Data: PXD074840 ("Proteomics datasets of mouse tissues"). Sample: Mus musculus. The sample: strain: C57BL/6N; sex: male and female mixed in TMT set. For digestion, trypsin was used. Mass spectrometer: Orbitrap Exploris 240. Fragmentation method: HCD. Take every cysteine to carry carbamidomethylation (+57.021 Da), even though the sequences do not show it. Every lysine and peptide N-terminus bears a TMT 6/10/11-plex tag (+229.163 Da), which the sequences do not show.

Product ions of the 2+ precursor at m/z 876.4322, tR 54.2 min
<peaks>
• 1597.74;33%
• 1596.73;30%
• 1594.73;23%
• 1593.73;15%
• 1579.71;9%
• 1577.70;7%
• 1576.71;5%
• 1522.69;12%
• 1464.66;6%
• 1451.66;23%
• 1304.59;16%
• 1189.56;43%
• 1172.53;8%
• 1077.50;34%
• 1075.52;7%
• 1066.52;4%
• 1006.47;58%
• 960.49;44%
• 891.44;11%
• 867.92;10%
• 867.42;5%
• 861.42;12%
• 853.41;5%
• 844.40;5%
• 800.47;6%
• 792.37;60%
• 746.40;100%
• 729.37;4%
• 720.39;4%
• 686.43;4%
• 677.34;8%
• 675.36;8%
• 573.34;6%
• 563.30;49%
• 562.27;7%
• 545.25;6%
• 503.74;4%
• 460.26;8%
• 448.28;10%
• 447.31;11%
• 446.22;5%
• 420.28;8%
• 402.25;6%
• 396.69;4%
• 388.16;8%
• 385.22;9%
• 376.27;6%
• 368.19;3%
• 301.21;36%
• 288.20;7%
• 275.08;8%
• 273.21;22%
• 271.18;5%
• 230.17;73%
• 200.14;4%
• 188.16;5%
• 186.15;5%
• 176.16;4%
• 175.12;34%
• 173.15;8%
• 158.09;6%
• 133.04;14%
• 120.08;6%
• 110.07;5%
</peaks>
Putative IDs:
  AFDNDVDALCNLR: firm, 99%
Chemical formula: C71[13C]4H119N20[15N]O25S
Monoisotopic mass: 1750.8511 Da
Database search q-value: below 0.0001
Labelled peaks:
<peaks>
• 1597.74;33% ?
• 1596.73;30% ?
• 1594.73;23% ?
• 1593.73;15% ?
• 1579.71;9% ?
• 1577.70;7% ?
• 1576.71;5% ?
• 1522.69;12% ?
• 1464.66;6% b11
• 1451.66;23% y12
• 1304.59;16% y11
• 1189.56;43% y10
• 1172.53;8% y10-NH3
• 1077.50;34% b8
• 1075.52;7% y9
• 1066.52;4% ?
• 1006.47;58% b7
• 960.49;44% y8
• 891.44;11% b6
• 867.92;10% precursor-NH3²⁺
• 867.42;5% precursor-H2O²⁺
• 861.42;12% y7
• 853.41;5% ?
• 844.40;5% y7-NH3
• 800.47;6% ?
• 792.37;60% b5
• 746.40;100% y6
• 729.37;4% y6-NH3
• 720.39;4% ?
• 686.43;4% ?
• 677.34;8% b4
• 675.36;8% y5
• 573.34;6% ?
• 563.30;49% b3
• 562.27;7% y4
• 545.25;6% y4-NH3
• 503.74;4% ?
• 460.26;8% ?
• 448.28;10% b2
• 447.31;11% ?
• 446.22;5% ?
• 420.28;8% a2
• 402.25;6% y3
• 396.69;4% ?
• 388.16;8% internal LCN
• 385.22;9% y3-NH3
• 376.27;6% ?
• 368.19;3% ?
• 301.21;36% b1
• 288.20;7% y2
• 275.08;8% internal CN
• 273.21;22% a1
• 271.18;5% y2-NH3
• 230.17;73% intact tag
• 200.14;4% ?
• 188.16;5% ?
• 186.15;5% ?
• 176.16;4% ?
• 175.12;34% y1
• 173.15;8% ?
• 158.09;6% y1-NH3
• 133.04;14% imm. C(cam)
• 120.08;6% imm. F
• 110.07;5% ?
</peaks>